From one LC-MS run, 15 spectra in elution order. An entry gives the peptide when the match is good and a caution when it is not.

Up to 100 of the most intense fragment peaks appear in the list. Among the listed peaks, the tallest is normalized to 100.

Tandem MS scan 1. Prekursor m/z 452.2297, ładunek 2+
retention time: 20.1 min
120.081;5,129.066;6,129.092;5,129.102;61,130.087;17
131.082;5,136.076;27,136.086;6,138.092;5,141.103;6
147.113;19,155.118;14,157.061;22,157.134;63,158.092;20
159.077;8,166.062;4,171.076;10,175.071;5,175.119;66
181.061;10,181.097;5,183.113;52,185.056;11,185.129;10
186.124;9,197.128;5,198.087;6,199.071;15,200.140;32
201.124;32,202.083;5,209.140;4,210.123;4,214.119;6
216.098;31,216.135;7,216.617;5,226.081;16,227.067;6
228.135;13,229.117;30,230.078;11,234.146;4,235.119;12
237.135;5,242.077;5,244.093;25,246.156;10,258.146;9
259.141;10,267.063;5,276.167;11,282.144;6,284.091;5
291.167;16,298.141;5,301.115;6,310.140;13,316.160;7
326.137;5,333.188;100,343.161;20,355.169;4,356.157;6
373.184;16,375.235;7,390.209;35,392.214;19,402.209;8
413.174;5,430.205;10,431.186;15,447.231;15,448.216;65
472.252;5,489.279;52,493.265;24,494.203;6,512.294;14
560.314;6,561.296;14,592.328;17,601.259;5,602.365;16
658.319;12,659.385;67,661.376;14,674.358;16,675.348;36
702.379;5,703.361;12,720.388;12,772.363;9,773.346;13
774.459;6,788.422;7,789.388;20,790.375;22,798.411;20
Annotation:
175.119 → y_1 +R
246.156 → y_2 +A
333.188 → y_3 +S
448.216 → y_4 +N(+0.98)
561.296 → y_5 +L
675.348 → y_6 +N
790.375 → y_7 +D
229.117 → b_2 +LD
343.161 → b_3 +N
158.092 → y_1-NH3
316.160 → y_3-NH3
430.205 → y_4-H2O
431.186 → y_4-NH3
216.098 → y_4-NH3^2
658.319 → y_6-NH3
772.363 → y_7-H2O
773.346 → y_7-NH3
326.137 → b_3-NH3
201.124 → a_2
Shortlist:
- LDNLN(+0.98)SAR - 98%
Calculated mass: 902.4458 Da; Precursor neutral mass: 902.445 Da; Stretches of unproven order: none

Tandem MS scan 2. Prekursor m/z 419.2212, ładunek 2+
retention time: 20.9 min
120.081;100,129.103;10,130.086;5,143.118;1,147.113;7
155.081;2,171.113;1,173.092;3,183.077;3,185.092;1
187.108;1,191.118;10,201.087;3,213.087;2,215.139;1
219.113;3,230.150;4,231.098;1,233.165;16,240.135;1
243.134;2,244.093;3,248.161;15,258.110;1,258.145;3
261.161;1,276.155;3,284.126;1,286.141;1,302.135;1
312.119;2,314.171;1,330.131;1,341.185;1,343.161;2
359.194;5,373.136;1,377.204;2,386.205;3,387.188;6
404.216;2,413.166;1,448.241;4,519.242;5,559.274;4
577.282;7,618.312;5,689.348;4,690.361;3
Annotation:
147.113 → y_1 +K
248.161 → y_2 +T
377.204 → y_3 +E
448.241 → y_4 +A
577.282 → y_5 +E
690.361 → y_6 +I
261.161 → b_2 +FI
129.103 → y_1-H2O
130.086 → y_1-NH3
230.150 → y_2-H2O
359.194 → y_3-H2O
559.274 → y_5-H2O
233.165 → a_2
173.092 → internal EA-CO
183.077 → internal EA-H2O
201.087 → internal EA
213.087 → internal ET-H2O
215.139 → internal IE-CO
231.098 → internal ET
243.134 → internal IE
284.126 → internal AET-H2O
302.135 → internal AET
312.119 → internal EAE-H2O
314.171 → internal IEA
330.131 → internal EAE
120.081 → F immonium
Shortlist:
- FIEAETK - 99%
Calculated mass: 836.4280 Da; Precursor neutral mass: 836.428 Da; Stretches of unproven order: none

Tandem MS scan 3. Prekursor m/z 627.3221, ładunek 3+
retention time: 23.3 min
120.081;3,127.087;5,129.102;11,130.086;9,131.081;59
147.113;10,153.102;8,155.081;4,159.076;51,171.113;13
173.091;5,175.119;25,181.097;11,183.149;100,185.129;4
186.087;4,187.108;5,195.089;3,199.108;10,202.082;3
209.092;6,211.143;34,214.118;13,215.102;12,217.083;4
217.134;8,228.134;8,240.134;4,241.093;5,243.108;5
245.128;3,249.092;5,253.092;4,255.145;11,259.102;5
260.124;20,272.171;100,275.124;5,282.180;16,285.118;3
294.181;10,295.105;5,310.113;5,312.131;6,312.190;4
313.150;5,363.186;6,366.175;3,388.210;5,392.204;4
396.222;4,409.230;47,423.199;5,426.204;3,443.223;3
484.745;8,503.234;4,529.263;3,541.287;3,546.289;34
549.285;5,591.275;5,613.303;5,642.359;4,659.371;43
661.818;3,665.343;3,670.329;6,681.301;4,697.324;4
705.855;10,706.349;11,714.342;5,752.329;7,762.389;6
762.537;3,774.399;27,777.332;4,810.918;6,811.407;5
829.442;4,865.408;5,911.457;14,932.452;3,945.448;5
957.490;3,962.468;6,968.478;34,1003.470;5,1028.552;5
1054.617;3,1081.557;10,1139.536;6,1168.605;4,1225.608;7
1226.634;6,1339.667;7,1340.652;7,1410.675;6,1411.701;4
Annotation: -
Shortlist: no peptide assigned
Precursor neutral mass: 1878.944 Da

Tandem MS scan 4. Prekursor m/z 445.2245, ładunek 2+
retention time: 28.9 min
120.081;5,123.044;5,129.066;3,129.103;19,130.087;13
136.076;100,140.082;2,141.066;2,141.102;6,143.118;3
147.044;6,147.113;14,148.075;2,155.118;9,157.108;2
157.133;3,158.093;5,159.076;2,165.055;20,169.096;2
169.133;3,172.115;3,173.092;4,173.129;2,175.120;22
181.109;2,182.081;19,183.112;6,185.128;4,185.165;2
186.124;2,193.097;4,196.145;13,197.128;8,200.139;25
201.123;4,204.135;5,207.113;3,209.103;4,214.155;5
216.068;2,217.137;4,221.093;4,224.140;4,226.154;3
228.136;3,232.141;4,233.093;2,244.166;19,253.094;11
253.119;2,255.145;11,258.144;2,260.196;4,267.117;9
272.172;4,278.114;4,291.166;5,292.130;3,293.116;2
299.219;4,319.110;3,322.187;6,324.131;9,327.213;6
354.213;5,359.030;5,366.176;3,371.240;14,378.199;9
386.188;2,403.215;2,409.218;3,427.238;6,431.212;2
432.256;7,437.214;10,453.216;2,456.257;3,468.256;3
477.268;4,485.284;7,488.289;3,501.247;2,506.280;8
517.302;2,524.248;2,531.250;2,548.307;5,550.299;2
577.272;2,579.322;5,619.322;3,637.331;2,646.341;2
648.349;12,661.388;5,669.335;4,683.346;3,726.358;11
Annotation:
182.081 → y_1 +Y
253.119 → y_2 +A
185.128 → b_2 +IA
322.187 → b_3 +H
437.214 → b_4 +D
550.299 → b_5 +I
637.331 → b_6 +S
619.322 → b_6-H2O
157.133 → a_2
409.218 → a_4
324.131 → internal AHD
366.176 → internal HDI
136.076 → Y immonium
Shortlist:
- IAHDISAY - 75%
Precursor neutral mass: 888.434 Da

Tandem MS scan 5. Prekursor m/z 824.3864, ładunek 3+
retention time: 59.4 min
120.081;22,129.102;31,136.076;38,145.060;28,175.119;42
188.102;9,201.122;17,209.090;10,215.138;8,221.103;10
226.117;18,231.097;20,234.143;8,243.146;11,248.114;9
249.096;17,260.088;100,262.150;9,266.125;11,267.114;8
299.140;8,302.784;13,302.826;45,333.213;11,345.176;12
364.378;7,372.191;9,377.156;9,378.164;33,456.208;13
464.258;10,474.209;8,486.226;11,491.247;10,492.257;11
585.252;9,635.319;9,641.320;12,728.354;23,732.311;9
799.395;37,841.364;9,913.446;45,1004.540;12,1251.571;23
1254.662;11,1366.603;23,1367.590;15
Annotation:
175.119 → y_1 +R
641.320 → y_5
728.354 → y_6 +S
799.395 → y_7 +A
913.446 → y_8 +N
1251.571 → y_12
1366.603 → y_13 +N(+0.98)
145.060 → b_2 +SG
260.088 → b_3 +D
456.208 → b_5-H2O
585.252 → b_6-H2O
732.311 → b_7-H2O
215.138 → internal LT
231.097 → internal TE
243.146 → internal NK
378.164 → internal TEF
491.247 → internal LTEF
120.081 → F immonium
136.076 → Y immonium
Shortlist:
- SGDLTEFLNKN(+0.98)GGSHNASTTTYR - 90%
Calculated mass: 2470.1361 Da; Precursor neutral mass: 2470.137 Da; Stretches of unproven order: S1-G2, L4-K10, G12-H15, T19-Y22

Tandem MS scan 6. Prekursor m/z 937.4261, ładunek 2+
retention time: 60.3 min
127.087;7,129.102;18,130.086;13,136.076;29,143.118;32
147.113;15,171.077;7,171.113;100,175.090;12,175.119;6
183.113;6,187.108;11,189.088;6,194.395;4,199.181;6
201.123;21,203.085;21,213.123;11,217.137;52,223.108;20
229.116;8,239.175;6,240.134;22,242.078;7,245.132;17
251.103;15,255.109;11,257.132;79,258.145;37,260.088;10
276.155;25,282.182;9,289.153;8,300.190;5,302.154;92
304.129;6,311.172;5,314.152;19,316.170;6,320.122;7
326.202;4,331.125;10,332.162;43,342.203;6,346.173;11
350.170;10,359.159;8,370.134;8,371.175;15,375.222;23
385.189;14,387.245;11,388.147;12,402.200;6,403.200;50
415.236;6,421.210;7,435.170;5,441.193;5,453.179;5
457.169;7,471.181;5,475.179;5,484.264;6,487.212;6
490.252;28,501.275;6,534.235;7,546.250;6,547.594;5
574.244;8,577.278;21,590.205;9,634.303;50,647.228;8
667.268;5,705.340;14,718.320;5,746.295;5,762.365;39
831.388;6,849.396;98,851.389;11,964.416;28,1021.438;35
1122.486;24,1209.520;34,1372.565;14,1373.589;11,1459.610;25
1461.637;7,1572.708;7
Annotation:
147.113 → y_1 +K
276.155 → y_2 +E
375.222 → y_3 +V
490.252 → y_4 +D
577.278 → y_5 +S
634.303 → y_6 +G
705.340 → y_7 +A
762.365 → y_8 +G
849.396 → y_9 +S
964.416 → y_10 +N(+0.98)
1021.438 → y_11 +G
1122.486 → y_12 +T
1209.520 → y_13 +S
1372.565 → y_14 +Y
1459.610 → y_15 +S
1572.708 → y_16 +I
171.113 → b_2 +VA
302.154 → b_3 +M
415.236 → b_4 +I
129.102 → y_1-H2O
130.086 → y_1-NH3
258.145 → y_2-H2O
831.388 → y_9-H2O
484.264 → b_5-H2O
143.118 → a_2
387.245 → a_4
171.077 → internal ST-H2O
175.090 → internal AM-CO
183.113 → internal IS-H2O
189.088 → internal ST
201.123 → internal IS
203.085 → internal AM
217.137 → internal MI-CO
223.108 → internal SY-CO
229.116 → internal VE
242.078 → internal GN(+0.98)S-H2O
245.132 → internal MI
251.103 → internal SY
260.088 → internal GN(+0.98)S
314.152 → internal MIS-H2O
316.170 → internal AMI
331.125 → internal N(+0.98)SGA
332.162 → internal MIS
359.159 → internal GSDV
403.200 → internal AMIS
136.076 → Y immonium
Shortlist:
- VAMISYSTGN(+0.98)SGAGSDVEK - 99%
Calculated mass: 1872.8411 Da; Precursor neutral mass: 1872.838 Da; Stretches of unproven order: V1-A2

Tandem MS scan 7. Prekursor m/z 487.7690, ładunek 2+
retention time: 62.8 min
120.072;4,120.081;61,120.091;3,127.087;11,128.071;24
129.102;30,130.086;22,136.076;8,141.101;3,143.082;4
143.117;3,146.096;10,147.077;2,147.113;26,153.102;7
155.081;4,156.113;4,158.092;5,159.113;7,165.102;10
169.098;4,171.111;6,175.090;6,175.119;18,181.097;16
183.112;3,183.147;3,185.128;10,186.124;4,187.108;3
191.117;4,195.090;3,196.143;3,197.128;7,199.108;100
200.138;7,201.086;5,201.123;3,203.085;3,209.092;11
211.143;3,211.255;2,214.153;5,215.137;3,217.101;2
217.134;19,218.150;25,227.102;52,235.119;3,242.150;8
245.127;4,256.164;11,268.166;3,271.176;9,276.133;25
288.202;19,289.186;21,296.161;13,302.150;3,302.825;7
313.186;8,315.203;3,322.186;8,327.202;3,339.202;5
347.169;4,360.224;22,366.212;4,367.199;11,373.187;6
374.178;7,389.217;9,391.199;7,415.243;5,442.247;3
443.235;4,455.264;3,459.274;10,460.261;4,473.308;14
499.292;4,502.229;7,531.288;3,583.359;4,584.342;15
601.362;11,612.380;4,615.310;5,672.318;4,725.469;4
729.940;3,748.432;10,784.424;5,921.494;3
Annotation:
147.113 → y_1 +K
218.150 → y_2 +A
289.186 → y_3 +A
360.224 → y_4 +A
473.308 → y_5 +L
601.362 → y_6 +Q
748.432 → y_7 +F
227.102 → b_2 +(+26.02)-EA
502.229 → b_4 +FQ
615.310 → b_5 +L
129.102 → y_1-H2O
130.086 → y_1-NH3
200.138 → y_2-H2O
201.123 → y_2-NH3
271.176 → y_3-H2O
584.342 → y_6-NH3
209.092 → b_2-H2O
128.071 → a_1
199.108 → a_2
143.082 → internal AA
185.128 → internal LA
214.153 → internal QL-CO
242.150 → internal QL
256.164 → internal LAA
276.133 → internal FQ
313.186 → internal QLA
327.202 → internal LAAA
347.169 → internal AFQ
389.217 → internal FQL
120.081 → F immonium
Shortlist:
- (+26.02)-EAFQLAAAK - 90%
Calculated mass: 973.5233 Da; Precursor neutral mass: 973.523 Da; Stretches of unproven order: E1-A2

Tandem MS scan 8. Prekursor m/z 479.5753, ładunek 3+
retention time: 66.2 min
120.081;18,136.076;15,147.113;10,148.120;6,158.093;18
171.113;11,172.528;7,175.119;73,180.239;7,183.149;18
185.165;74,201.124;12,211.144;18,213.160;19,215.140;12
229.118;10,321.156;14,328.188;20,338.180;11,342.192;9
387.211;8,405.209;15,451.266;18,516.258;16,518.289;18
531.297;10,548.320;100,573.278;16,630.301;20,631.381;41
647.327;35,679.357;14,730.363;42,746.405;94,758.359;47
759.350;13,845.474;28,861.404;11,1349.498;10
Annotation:
175.119 → y_1 +R
338.180 → y_2 +Y
451.266 → y_3 +L
548.320 → y_4 +P
679.357 → y_5 +M
387.211 → b_3 +(+26.02)-RGF
516.258 → b_4 +E
573.278 → b_5 +G
630.301 → b_6 +G
758.359 → b_7 +Q
158.093 → y_1-NH3
321.156 → y_2-NH3
531.297 → y_4-NH3
730.363 → a_7
183.149 → internal PL-CO
211.144 → internal PL
120.081 → F immonium
136.076 → Y immonium
Shortlist:
- (+26.02)-RGFEGGQMPLYR - 85%
Calculated mass: 1435.7031 Da; Precursor neutral mass: 1435.704 Da; Stretches of unproven order: R1-F3

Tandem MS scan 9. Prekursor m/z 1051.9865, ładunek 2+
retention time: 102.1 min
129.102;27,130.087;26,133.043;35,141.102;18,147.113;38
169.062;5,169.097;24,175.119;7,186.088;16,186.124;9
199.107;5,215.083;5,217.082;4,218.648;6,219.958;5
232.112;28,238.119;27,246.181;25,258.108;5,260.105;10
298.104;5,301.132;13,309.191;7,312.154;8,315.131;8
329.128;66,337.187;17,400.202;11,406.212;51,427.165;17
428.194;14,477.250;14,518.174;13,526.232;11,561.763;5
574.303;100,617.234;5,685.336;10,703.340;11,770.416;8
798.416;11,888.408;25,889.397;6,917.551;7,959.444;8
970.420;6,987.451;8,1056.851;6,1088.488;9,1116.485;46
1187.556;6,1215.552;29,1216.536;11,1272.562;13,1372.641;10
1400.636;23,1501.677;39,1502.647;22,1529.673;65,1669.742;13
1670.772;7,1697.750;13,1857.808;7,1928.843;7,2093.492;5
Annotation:
147.113 → y_1 +K
246.181 → y_2 +V
406.212 → y_3 +C(+57.02)
477.250 → y_4 +A
574.303 → y_5 +P
703.340 → y_6 +E
518.174 → b_4
617.234 → b_5 +V
987.451 → b_8 +DRV
1116.485 → b_9 +E
1215.552 → b_10 +V
1272.562 → b_11 +G
1400.636 → b_12 +Q
1529.673 → b_13 +E
1697.750 → b_15 +PA
1857.808 → b_16 +C(+57.02)
129.102 → y_1-H2O
130.087 → y_1-NH3
685.336 → y_6-H2O
970.420 → b_8-NH3
959.444 → a_8
1088.488 → a_9
1187.556 → a_10
1372.641 → a_12
1501.677 → a_13
141.102 → internal PA-CO
169.097 → internal PA
186.088 → internal GQ
232.112 → internal C(+57.02)V-CO
258.108 → internal QE
260.105 → internal C(+57.02)V
315.131 → internal GQE
329.128 → internal PAC(+57.02)
428.194 → internal PAC(+57.02)V
133.043 → C(cam) immonium
Shortlist:
- C(+39.99)TLC(+57.02)VDRVEVGQEPAC(+57.02)VK - 70%
Precursor neutral mass: 2101.958 Da

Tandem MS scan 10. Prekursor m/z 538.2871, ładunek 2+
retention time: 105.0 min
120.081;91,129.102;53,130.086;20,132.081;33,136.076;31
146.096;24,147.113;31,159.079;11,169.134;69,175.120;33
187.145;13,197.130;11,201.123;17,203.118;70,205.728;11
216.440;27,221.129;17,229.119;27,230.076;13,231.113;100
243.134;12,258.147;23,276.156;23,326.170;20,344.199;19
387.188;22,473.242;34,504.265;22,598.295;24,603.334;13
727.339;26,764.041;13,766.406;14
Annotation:
147.113 → y_1 +K
276.156 → y_2 +E
504.265 → y_4 +VE
603.334 → y_5 +V
231.113 → b_2 +(+26.02)-FG
344.199 → b_3 +I
473.242 → b_4 +E
129.102 → y_1-H2O
130.086 → y_1-NH3
258.147 → y_2-H2O
387.188 → y_3-H2O
146.096 → a_1
203.118 → a_2
201.123 → internal EV-CO
229.119 → internal EV
243.134 → internal IE
120.081 → F immonium
Shortlist:
- (+26.02)-FGIEVVEEK - 90%
Calculated mass: 1074.5597 Da; Precursor neutral mass: 1074.560 Da; Stretches of unproven order: F1-G2, V6-E7

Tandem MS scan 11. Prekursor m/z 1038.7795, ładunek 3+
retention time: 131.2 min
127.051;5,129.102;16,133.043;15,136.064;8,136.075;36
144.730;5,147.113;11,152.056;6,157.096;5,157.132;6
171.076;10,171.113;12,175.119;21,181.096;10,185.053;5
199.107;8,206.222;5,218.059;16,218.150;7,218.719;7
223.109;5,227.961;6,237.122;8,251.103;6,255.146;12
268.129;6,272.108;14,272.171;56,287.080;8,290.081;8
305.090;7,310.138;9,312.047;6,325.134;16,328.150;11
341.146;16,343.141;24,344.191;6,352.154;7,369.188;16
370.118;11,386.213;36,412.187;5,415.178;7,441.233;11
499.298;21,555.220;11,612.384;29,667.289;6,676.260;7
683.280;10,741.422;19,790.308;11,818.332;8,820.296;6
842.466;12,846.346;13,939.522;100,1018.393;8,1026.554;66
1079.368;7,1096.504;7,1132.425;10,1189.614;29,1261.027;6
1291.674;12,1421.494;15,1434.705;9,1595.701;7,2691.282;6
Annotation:
175.119 → y_1 +R
272.171 → y_2 +P
386.213 → y_3 +N
499.298 → y_4 +I
612.384 → y_5 +L
741.422 → y_6 +E
842.466 → y_7 +T
939.522 → y_8 +P
1026.554 → y_9 +S
1189.614 → y_10 +Y
1434.705 → y_13 +GST
272.108 → b_2 +C(+39.99)K
343.141 → b_3 +A
555.220 → b_5 +PD
683.280 → b_6 +Q
846.346 → b_7 +Y
1018.393 → b_9 +GD
1132.425 → b_10 +N
1421.494 → b_12 +C(+57.02)E
255.146 → y_2-NH3
369.188 → y_3-NH3
325.134 → b_3-H2O
171.113 → internal PT-CO
181.096 → internal PT-H2O
199.107 → internal PT
218.059 → internal C(+57.02)G
223.109 → internal YS-CO
251.103 → internal YS
287.080 → internal C(+57.02)GS-H2O
290.081 → internal C(+57.02)E
305.090 → internal C(+57.02)GS
310.138 → internal PTE-H2O
328.150 → internal PTE
341.146 → internal PDQ
415.178 → internal SPTE
441.233 → internal PTEL
133.043 → C(cam) immonium
136.075 → Y immonium
Shortlist:
- C(+39.99)KAPDQYGDNC(+57.02)EVC(+57.02)GSTYSPTELINPR - 75%
Precursor neutral mass: 3113.317 Da

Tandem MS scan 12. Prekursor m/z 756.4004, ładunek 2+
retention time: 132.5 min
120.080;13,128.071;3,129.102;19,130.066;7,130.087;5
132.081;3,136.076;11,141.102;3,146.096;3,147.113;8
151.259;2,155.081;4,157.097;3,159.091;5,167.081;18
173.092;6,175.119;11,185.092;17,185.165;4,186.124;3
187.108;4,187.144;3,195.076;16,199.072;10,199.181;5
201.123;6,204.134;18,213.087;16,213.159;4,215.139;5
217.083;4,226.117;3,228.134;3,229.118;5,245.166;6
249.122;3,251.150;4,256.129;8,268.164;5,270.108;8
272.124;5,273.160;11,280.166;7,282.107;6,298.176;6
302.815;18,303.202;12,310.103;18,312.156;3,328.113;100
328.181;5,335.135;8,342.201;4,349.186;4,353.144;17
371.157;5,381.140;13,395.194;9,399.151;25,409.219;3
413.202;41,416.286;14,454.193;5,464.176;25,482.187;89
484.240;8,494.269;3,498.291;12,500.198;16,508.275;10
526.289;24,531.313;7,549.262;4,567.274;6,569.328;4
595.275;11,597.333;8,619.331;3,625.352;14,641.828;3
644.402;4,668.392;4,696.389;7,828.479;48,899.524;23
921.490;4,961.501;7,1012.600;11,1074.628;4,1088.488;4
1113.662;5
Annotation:
147.113 → y_1 +K
204.134 → y_2 +G
303.202 → y_3 +V
416.286 → y_4 +L
531.313 → y_5 +D
644.402 → y_6 +L
828.479 → y_8 +PS
899.524 → y_9 +A
1012.600 → y_10 +L
213.087 → b_2 +(+26.02)-EG
328.113 → b_3 +D
399.151 → b_4 +A
500.198 → b_5 +T
129.102 → y_1-H2O
130.087 → y_1-NH3
186.124 → y_2-H2O
187.108 → y_2-NH3
498.291 → y_10-NH3^2
195.076 → b_2-H2O
310.103 → b_3-H2O
381.140 → b_4-H2O
482.187 → b_5-H2O
595.275 → b_6-H2O
128.071 → a_1
185.092 → a_2
371.157 → a_4
155.081 → internal AT-H2O
157.097 → internal VG
173.092 → internal AT
185.165 → internal LV-CO
187.144 → internal TL-CO
201.123 → internal SL
213.159 → internal LV
215.139 → internal TL
229.118 → internal LD
256.129 → internal APS
280.166 → internal PSL-H2O
298.176 → internal PSL
342.201 → internal LDL
413.202 → internal PSLD
526.289 → internal PSLDL
625.352 → internal PSLDLV
Shortlist:
- (+26.02)-EGDATLAPSLDLVGK - 85%
Calculated mass: 1510.7879 Da; Precursor neutral mass: 1510.786 Da; Stretches of unproven order: E1-G2, P8-S9

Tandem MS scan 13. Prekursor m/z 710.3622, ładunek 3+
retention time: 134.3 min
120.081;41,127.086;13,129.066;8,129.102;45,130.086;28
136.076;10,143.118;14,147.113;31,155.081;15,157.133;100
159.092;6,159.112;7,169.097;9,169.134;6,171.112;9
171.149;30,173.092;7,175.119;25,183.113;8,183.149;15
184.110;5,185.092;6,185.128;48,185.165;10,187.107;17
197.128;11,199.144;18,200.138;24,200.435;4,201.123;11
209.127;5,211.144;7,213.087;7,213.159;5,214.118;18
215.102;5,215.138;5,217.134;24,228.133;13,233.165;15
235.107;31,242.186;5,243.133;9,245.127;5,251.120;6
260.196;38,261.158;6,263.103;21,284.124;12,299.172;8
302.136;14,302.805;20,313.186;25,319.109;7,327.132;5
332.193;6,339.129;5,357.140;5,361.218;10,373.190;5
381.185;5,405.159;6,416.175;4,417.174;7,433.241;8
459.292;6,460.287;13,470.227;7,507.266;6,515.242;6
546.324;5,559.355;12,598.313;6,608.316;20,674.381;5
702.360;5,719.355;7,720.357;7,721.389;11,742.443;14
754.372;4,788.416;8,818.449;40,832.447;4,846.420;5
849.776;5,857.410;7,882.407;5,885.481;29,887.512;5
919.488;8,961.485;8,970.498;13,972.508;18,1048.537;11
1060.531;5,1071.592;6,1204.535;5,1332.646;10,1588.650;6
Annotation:
147.113 → y_1 +K
260.196 → y_2 +I
719.355 → y_7
832.447 → y_8 +I
961.485 → y_9 +E
171.112 → b_2 +IG
129.102 → y_1-H2O
130.086 → y_1-NH3
242.186 → y_2-H2O
143.118 → a_2
120.081 → F immonium
720.357 → y_7 M+1
Shortlist:
- IGPFC(+57.02)VIGSHVEIGEGTDIK as its M+1 isotope - 90%
Calculated mass: 2127.0670 Da; Precursor neutral mass: 2128.065 Da (M+1 peak); Stretches of unproven order: I1-G2, P3-V11, G14-D18

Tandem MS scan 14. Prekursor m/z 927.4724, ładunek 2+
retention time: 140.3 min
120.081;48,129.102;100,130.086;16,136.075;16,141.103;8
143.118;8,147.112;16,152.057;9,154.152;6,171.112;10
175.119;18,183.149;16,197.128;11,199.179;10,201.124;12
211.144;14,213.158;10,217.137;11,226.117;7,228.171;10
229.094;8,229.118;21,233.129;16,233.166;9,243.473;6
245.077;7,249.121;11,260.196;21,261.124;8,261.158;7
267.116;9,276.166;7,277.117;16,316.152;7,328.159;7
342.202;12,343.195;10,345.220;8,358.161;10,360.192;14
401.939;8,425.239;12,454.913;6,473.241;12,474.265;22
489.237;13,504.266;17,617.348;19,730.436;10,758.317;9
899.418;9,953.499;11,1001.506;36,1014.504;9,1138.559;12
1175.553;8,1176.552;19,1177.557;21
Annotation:
147.112 → y_1 +K
260.196 → y_2 +I
504.266 → y_4 +DE
617.348 → y_5 +I
730.436 → y_6 +I
228.171 → b_2 +VK
343.195 → b_3 +D
129.102 → y_1-H2O
130.086 → y_1-NH3
211.144 → b_2-NH3
342.202 → internal IID
358.161 → internal IDE
120.081 → F immonium
Shortlist:
- VKDEDFNQFIIDEIK as its M+1 isotope - 99%
Calculated mass: 1851.9254 Da; Precursor neutral mass: 1852.930 Da (M+1 peak); Stretches of unproven order: V1-K2, E4-F9, D12-E13

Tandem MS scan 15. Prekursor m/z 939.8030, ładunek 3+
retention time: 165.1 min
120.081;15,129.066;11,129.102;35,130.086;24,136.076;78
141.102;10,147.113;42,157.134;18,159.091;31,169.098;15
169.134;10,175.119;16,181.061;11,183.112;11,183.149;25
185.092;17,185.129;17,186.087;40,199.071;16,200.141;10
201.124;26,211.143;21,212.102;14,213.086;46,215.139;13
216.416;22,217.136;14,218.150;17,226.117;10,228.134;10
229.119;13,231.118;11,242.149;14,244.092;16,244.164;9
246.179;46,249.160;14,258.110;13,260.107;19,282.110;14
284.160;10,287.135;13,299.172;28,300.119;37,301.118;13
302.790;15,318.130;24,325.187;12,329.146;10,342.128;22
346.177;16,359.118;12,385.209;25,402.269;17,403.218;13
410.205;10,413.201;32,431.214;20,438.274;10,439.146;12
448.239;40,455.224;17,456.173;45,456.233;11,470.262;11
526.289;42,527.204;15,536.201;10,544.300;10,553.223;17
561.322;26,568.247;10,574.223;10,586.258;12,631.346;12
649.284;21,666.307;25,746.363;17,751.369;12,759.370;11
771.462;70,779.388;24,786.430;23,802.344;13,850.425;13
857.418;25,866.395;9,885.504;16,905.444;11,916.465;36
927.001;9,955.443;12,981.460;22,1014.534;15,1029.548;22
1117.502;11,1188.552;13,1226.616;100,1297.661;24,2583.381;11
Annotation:
147.113 → y_1 +K
246.179 → y_2 +V
448.239 → y_4 +SD
561.322 → y_5 +I
771.462 → y_7 +PI
885.504 → y_8 +N
1014.534 → y_9 +E
1226.616 → y_11 +PD
1297.661 → y_12 +A
850.425 → y_16^2
318.130 → b_3 +EST
431.214 → b_4 +L
544.300 → b_5 +I
1117.502 → b_10
1188.552 → b_11 +A
129.102 → y_1-H2O
130.086 → y_1-NH3
199.071 → b_2-H2O
300.119 → b_3-H2O
413.201 → b_4-H2O
526.289 → b_5-H2O
955.443 → b_8-H2O
403.218 → a_4
325.187 → internal NPI
342.128 → internal PDE
359.118 → internal DEN
456.173 → internal PDEN
470.262 → internal LIDQ
553.223 → internal PDENP
666.307 → internal PDENPI
159.091 → W immonium
Shortlist:
- ESTLIDQWSGAM(+15.99)AIAPDENPIISDVK as its M+1 isotope - 90%
Calculated mass: 2815.3586 Da; Precursor neutral mass: 2816.387 Da (M+1 peak); Stretches of unproven order: E1-T3, D6-G10, M12-I14, P16-D17, P20-I21, S23-D24

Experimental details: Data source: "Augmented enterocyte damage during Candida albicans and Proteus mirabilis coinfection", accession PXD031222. The study covers Candida albicans and Proteus mirabilis HI4320. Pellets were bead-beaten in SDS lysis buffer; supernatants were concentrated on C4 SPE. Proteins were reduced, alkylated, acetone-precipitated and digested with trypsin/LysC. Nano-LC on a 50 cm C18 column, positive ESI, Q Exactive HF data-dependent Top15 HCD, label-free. Experimental condition: strain: HI4320; medium: KBM cell culture medium; treatment: none (unconditioned medium); time: 5 h. Digestion of the proteins employed trypsin. Run on Q Exactive HF.